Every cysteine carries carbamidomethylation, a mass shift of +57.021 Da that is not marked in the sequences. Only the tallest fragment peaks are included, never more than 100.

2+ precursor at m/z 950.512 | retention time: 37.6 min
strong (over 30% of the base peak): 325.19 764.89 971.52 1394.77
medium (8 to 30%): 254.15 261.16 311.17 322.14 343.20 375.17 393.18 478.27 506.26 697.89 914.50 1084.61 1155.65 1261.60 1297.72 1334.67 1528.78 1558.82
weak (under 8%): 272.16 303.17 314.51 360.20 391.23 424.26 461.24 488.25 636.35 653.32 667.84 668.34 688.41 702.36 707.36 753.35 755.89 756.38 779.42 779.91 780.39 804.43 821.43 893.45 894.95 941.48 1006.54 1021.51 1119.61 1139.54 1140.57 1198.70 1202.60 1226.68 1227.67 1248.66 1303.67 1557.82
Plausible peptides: {"ALSAYPAAAIGPEWLLEK": "99%"}
Molecular formula: C90H138N20O25
Calculated monoisotopic mass: 1899.0142 Da
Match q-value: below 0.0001
Protein: Uncharacterized protein (MXAN_0144, Q1DFZ6)
Protein positions: 482-499
Protein's organism: Myxococcus xanthus
Neutral mass: 1899.009 Da
Matched peaks:
b3-H2O	254.15
b3	272.16
internal-PAAA	311.17
internal-SAY	322.14
b4-H2O	325.19
b4	343.20
internal-PAAAI	424.26
a5	478.27
b5-H2O	488.25
b5	506.26
y5	688.41
y13²⁺	697.89
y14²⁺	779.42
y7	914.50
y8	971.52
y9	1084.61
y10	1155.65
y11	1226.68
y12	1297.72
y13	1394.77

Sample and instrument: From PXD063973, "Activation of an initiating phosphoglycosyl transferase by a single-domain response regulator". The sample derives from Myxococcus xanthus DK 1622. The sample: strain: DK1622 background; material: cells. For digestion, trypsin was used. The mass spectrometer used was Orbitrap Exploris 480, with HCD as the fragmentation method.